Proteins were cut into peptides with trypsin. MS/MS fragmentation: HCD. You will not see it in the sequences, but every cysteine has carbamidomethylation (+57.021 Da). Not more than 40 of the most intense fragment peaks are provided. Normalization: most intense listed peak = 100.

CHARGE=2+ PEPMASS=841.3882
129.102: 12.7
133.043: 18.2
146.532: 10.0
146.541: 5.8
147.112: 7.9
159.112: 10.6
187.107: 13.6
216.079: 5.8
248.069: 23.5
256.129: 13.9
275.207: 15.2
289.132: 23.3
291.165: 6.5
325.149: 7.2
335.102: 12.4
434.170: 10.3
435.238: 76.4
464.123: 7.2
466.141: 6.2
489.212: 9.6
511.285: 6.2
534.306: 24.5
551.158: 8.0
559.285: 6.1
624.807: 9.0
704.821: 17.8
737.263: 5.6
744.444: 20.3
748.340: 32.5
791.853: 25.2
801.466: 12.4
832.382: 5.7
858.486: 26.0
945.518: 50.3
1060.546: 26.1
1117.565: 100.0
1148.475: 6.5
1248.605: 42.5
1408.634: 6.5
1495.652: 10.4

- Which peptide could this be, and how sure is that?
  VSSCMGDSGGPLVCKK
Probability correct: 99%

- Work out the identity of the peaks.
    129.102 y1-18
  133.043 imm(C(cam))
  147.112 y1
  159.112 a2
  187.107 b2
  248.069 int SC
  256.129 b3-18
  275.207 y2
  289.132 int CK
  335.102 int SSC
  434.170 b4
  435.238 y3
  464.123 int CMGD
  466.141 int SSCM
  534.306 y4
  559.285 y11(2+)
  624.807 y12(2+)
  704.821 y13(2+)
  737.263 b7
  744.444 y6
  748.340 y14(2+)
  791.853 y15(2+)
  801.466 y7
  832.382 p-18(2+)
  858.486 y8
  945.518 y9
  1060.546 y10
  1117.565 y11
  1148.475 b12
  1248.605 y12
  1408.634 y13

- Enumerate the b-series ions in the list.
  b2, b4, b7 and b12.

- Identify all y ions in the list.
  y1, y2, y3, y4, y6, y7, y8, y9, y10, y11, y12, y13, y14 and y15.